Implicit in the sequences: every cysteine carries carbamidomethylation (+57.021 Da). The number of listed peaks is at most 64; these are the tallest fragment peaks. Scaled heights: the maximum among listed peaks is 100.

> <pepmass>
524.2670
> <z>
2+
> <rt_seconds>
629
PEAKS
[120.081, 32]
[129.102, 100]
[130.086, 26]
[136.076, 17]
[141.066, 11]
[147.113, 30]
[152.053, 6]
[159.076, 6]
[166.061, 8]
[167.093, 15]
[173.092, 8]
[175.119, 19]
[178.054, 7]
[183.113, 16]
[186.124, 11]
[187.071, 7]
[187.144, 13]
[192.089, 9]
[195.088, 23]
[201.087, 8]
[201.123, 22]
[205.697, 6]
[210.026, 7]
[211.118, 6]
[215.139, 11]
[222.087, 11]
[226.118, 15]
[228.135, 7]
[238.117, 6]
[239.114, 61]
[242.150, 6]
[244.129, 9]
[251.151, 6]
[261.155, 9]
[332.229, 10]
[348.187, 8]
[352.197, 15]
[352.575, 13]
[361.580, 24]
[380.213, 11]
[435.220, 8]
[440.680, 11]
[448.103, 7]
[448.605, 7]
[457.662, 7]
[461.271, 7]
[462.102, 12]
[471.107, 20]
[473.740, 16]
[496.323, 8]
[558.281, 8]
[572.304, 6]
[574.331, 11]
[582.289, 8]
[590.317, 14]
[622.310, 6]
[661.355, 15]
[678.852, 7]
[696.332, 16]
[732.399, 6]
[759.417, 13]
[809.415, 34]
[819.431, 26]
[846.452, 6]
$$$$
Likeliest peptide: THLNFSSNK
ID confidence: 0.99
Modified residues: none
Chemical formula: C45H70N14O15
Precursor error: +4.7 ppm
Share of listed intensity explained: 41%
Bonds covered: 8 of 8
Protein match: NACHT, LRR and PYD domains-containing protein 13 (NLRP13, Q86W25)
Protein positions: 785-793
Neutral mass: 1046.519 Da
Termini: one end was not made by the enzyme
Order taken from the database: none
Annotation: 147.11 y1; 261.16 y2; 348.19 y3; 435.22 y4; 582.29 y5; 696.33 y6; 809.42 y7; 473.74 y8(2+); 239.11 b2; 352.20 b3; 129.10 y1-18; 130.09 y1-17; 244.13 y2-17; 211.12 a2; 120.08 F immonium

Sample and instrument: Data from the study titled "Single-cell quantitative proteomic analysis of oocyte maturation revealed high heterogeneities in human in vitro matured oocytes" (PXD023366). The sample material stems from Homo sapiens. Enzymatic digestion was performed using trypsin. The measurements used Q Exactive HF as the mass spectrometer and HCD for fragmentation.